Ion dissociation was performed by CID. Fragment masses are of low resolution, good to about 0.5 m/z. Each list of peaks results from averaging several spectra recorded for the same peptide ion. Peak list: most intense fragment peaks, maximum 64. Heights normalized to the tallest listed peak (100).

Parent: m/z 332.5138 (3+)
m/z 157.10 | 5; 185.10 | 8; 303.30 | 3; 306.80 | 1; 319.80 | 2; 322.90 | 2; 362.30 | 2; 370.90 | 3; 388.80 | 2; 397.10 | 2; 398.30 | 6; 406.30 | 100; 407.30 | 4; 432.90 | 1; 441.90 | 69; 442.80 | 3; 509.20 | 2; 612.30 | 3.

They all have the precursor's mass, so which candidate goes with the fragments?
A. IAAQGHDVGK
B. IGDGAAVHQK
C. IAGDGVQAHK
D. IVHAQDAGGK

Choice A (IAAQGHDVGK).

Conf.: 0.99
Fragment assignments: {"157.10": "a2", "185.10": "b2", "303.30": "y3", "370.90": "y7++", "406.30": "y8++", "441.90": "y9++", "612.30": "y6"}